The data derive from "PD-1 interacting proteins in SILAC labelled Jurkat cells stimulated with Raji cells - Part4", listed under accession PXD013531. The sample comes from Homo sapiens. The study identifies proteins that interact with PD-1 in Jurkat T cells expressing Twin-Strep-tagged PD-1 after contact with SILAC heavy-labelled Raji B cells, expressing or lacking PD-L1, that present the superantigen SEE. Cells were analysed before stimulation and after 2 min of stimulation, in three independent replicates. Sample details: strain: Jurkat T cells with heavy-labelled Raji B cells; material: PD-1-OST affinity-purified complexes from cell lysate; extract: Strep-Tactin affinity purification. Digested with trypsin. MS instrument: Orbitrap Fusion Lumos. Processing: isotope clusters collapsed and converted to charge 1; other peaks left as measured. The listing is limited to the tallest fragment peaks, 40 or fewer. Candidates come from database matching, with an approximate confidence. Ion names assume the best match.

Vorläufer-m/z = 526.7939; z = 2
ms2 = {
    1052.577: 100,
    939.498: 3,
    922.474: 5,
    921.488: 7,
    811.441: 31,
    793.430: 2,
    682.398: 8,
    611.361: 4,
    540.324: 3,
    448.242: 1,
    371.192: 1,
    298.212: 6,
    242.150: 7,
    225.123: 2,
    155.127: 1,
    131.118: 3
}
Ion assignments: y1 = 155.127 | y5 = 540.324 | y6 = 611.361 | y7 = 682.398 | y8 = 811.441 | y9 = 939.498 | b2 = 242.150 | b3 = 371.192 | y8-H2O = 793.430 | y9-H2O = 921.488 | y9-NH3 = 922.474 | b2-NH3 = 225.123 | precursor = 1052.577
Possible sequences:
  IQEAASQGLK[Label:13C(6)15N(2)] | 0.99
PTMs: a heavy SILAC label on K10
Molecular formula: C38[13C]6H77N11[15N]2O16
Monoisotopic mass: 1051.5753 Da
Explained intensity: 94%
Bonds covered: 6 of 9
Protein: Raftlin (RFTN1, Q14699)
Protein positions: 148-157
Protein's organism: Homo sapiens
Stretches of unproven order: S6-L9